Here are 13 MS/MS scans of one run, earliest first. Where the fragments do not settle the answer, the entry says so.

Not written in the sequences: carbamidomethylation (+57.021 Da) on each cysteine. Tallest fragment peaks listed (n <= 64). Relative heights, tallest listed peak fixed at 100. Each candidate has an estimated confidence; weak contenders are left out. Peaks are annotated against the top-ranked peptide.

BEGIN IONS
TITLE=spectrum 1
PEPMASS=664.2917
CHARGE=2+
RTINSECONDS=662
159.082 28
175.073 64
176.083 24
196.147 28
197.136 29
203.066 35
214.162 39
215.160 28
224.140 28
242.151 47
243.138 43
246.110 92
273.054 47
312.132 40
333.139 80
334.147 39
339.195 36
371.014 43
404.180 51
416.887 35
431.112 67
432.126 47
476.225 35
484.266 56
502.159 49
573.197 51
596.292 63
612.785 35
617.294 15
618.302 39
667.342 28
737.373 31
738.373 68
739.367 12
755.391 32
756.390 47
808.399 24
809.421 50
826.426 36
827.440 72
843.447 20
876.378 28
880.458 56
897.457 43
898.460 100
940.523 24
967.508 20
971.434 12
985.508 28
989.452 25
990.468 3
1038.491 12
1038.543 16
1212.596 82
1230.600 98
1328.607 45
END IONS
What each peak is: y2-98 at 175.073; b2-18 at 224.140; b2 at 242.151; y3-98 at 246.110; y4-98 at 333.139; y5-98 at 404.180; y4 at 431.112; y5 at 502.159; y6 at 573.197; b5-17 at 596.292; y8-98 at 617.294; b6-17 at 667.342; b7-18 at 737.373; b7-17 at 738.373; b7 at 755.391; b8 at 826.426; b9-17 at 880.458; b9 at 897.457; b11-17 at 1038.491
Match: QLLEEAAAASAS[Phospho]S
Est. probability: 55%
Also possible: QLLEEAAAASASS[Phospho] (prob. 35%); QLLEEAAAAS[Phospho]ASS (prob. 5%)
The fragments leave the site open.

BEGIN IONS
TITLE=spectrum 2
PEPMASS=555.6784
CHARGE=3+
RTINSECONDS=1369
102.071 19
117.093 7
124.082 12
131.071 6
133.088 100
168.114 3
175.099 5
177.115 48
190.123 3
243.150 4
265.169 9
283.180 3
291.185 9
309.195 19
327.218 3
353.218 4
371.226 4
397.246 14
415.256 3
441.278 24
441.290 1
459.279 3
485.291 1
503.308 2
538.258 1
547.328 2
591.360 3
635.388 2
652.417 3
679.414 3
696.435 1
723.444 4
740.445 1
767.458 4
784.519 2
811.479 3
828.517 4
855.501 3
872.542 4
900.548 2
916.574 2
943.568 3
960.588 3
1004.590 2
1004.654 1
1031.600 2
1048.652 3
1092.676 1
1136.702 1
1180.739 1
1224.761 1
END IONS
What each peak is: no assignments
Match: none found

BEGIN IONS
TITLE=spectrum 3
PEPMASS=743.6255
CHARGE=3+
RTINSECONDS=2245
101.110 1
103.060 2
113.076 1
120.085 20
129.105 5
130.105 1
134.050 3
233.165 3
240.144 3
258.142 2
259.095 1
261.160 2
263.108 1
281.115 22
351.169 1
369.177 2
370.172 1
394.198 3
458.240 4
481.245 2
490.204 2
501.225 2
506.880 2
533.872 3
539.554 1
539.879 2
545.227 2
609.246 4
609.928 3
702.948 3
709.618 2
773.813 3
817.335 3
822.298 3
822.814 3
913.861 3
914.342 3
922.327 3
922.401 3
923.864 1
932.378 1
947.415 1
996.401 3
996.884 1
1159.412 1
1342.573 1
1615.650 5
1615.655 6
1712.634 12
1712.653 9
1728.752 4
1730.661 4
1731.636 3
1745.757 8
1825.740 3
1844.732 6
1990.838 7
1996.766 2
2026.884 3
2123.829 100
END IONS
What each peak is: no assignments
Match: none found

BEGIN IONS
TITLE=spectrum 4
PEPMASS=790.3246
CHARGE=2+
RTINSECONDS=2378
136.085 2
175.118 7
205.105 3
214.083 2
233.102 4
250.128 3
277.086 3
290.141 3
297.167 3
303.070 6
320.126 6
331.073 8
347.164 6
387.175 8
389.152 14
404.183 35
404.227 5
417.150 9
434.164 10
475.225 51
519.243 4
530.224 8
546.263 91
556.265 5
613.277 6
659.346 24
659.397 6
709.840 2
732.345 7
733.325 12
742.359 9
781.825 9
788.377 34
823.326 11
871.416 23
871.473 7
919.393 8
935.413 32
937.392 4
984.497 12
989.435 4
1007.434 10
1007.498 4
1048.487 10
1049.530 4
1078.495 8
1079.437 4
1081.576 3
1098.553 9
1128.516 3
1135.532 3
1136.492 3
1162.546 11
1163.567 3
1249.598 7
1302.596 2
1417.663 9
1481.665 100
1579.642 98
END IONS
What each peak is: y1 at 175.118; int(M[Oxidation]E) at 277.086; y2 at 290.141; a2 at 303.070; b3-98 at 320.126; b2 at 331.073; y3 at 347.164; y4 at 404.183; b4-98 at 434.164; y5 at 475.225; y6 at 546.263; y7 at 659.346; parent-17^2 at 781.825; y8 at 788.377; b7-98 at 823.326; y9 at 935.413; b9-98 at 1007.434; b10-98 at 1078.495; y11-64 at 1098.553; y11 at 1162.546; y12 at 1249.598; parent at 1579.642
Match: S[Phospho]YSNLM[Oxidation]ELAAGGDR
Est. probability: 95%
Precursor error: -2.5 ppm
Matched intensity: 60%

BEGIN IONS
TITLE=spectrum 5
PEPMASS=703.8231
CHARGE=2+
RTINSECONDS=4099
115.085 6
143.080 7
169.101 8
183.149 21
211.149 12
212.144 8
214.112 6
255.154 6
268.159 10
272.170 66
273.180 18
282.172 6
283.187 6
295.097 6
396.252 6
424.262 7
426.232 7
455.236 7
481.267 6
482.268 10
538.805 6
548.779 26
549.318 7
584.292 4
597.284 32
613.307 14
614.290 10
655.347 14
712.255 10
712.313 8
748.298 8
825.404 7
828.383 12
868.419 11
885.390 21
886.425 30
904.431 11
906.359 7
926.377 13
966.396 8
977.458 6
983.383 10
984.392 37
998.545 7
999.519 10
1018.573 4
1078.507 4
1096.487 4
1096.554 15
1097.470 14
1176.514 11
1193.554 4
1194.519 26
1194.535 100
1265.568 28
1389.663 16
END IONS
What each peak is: a2 at 115.085; b2 at 143.080; y2 at 272.170; b5 at 424.262; y4-98 at 455.236; y6-98 at 613.307; y8-98 at 828.383; y8 at 926.377; y9 at 983.383; y10 at 1096.487; y11-17 at 1176.514; y11 at 1193.554
Match: AAAPLGSQGTNS[Phospho]PR
Est. probability: 98%
Precursor error: -2.5 ppm
Matched intensity: 21%

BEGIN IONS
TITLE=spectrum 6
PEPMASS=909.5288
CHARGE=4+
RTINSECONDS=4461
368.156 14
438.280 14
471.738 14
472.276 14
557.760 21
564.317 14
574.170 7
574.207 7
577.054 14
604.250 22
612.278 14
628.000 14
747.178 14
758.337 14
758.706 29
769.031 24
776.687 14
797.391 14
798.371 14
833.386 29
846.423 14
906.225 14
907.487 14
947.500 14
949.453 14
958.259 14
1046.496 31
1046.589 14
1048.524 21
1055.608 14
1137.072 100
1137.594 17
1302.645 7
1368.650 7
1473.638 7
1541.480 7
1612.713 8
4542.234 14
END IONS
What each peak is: no assignments
Match: no reliable match

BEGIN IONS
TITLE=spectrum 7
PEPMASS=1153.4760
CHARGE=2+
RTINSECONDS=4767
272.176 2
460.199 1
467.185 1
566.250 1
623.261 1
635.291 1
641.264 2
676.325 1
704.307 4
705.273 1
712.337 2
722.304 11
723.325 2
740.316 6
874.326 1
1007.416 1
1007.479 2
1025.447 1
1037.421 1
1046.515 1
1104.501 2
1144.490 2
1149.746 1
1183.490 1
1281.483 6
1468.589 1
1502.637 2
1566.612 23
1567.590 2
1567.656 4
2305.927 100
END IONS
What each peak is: b4 at 467.185; b7-18 at 722.304; b7 at 740.316; y7 at 874.326; b10 at 1025.447; b11-18 at 1104.501; y10-98 at 1183.490; y10 at 1281.483; y13 at 1566.612; parent at 2305.927
Match: GFFDSSVPSTPM[Oxidation]YNSSFS[Phospho]PR
Est. probability: 65%
Also possible: GFFDSSVPSTPM[Oxidation]YNSS[Phospho]FSPR (prob. 15%); GFFDSSVPSTPM[Oxidation]YNS[Phospho]SFSPR (prob. 10%)
The fragments leave the site open.

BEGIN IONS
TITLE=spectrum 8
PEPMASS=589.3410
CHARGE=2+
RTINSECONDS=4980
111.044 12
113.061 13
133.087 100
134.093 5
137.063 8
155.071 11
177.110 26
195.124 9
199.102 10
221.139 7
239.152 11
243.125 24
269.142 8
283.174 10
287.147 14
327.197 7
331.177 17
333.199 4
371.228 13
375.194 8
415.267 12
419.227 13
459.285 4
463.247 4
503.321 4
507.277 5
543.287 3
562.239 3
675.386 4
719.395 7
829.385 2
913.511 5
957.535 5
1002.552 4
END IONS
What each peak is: no assignments
Match: no peptide assigned

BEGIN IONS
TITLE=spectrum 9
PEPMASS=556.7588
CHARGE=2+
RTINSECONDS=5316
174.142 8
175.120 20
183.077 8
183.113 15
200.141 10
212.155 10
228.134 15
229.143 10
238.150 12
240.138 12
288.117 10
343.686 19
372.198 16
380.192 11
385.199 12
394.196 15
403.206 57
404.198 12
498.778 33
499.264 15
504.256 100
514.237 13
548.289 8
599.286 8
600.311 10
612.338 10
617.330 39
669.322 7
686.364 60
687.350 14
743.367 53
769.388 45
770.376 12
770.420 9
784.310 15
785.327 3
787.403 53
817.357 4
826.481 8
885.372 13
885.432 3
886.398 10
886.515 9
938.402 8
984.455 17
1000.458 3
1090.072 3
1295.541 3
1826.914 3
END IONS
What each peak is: y1 at 175.120; a3 at 200.141; b3 at 228.134; y7-98^2 at 343.686; y4 at 403.206; y5 at 504.256; y6-17 at 600.311; b7-98 at 612.338; y6 at 617.330; y7-98 at 686.364; y8-98 at 787.403; b10 at 938.402; y9 at 984.455
Match: GAVTS[Phospho]LTGGNR
Est. probability: 99%
Precursor error: +0.7 ppm
Matched intensity: 48%

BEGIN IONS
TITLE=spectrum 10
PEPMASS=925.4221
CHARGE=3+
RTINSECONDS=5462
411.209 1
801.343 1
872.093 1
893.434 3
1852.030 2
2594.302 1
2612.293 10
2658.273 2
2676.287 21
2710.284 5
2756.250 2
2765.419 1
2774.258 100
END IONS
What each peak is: b4-98 at 411.209; b8-98 at 801.343; parent at 2774.258
Match: RNAS[Phospho]TSSDM[Oxidation]SSLASQGTPSNSAPLRR
Est. probability: 15%
Also possible: RNASTSSDM[Oxidation]SSLASQGTPSNS[Phospho]APLRR (prob. 10%); RNASTS[Phospho]SDM[Oxidation]SSLASQGTPSNSAPLRR (prob. 5%); RNASTSS[Phospho]DM[Oxidation]SSLASQGTPSNSAPLRR (prob. 5%); other (prob. 65%)
The fragments leave the site open.

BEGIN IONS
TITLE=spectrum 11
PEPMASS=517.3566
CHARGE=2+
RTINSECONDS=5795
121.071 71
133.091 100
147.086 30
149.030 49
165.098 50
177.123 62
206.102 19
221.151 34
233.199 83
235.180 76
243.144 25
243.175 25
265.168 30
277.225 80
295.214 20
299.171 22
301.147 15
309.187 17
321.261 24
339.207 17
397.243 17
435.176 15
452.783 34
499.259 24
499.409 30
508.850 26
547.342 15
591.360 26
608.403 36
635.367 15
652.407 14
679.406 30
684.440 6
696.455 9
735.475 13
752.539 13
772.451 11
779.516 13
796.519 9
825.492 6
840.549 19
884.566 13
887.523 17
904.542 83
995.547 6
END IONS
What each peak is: no assignments
Match: no peptide assigned

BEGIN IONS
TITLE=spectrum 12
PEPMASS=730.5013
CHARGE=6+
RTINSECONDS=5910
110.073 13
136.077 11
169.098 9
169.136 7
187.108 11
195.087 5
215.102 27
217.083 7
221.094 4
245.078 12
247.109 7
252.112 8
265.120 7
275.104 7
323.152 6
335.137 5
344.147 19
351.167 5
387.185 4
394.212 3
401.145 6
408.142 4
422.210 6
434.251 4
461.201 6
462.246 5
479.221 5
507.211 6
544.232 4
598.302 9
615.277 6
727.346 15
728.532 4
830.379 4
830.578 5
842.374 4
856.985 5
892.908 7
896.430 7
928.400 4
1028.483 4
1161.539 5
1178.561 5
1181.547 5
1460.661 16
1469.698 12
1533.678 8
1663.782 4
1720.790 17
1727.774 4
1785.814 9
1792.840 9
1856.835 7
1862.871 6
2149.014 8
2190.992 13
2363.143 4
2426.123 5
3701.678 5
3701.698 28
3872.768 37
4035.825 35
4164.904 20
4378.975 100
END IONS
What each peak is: no assignments
Match: unknown

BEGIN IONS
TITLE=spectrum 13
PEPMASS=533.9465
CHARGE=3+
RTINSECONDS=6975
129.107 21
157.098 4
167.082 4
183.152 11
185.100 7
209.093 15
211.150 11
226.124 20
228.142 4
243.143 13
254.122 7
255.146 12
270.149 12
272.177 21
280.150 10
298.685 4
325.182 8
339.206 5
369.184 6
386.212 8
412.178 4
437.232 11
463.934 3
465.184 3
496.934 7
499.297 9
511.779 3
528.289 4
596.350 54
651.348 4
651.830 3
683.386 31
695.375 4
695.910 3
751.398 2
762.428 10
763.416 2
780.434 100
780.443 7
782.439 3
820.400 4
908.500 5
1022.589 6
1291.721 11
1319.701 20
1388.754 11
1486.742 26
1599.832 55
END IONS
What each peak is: a2 at 183.152; y3-17^2 at 185.100; int(NK) at 243.143; y2-17 at 255.146; y2 at 272.177; y5^2 at 298.685; y3-17 at 369.184; y3 at 386.212; y4 at 499.297; y5 at 596.350; y11^2 at 651.830; y6 at 683.386; y7-18 at 762.428; y7-17 at 763.416; y7 at 780.434; b7 at 820.400; y9 at 1022.589; y12-98 at 1291.721; y13-98 at 1388.754; y13 at 1486.742; parent at 1599.832
Match: IPSS[Phospho]INKPSPINPR
Est. probability: 85%
Also possible: IPS[Phospho]SINKPSPINPR (prob. 15%)
The fragments leave the site open.
Precursor error: -0.3 ppm
Matched intensity: 66%

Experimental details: Experimental condition: organism: Hordeum vulgare; material: seed embryo; extract: phosphopeptide enrichment (HAMMOC). Cleavage enzyme: trypsin. MS instrument: TripleTOF 5600.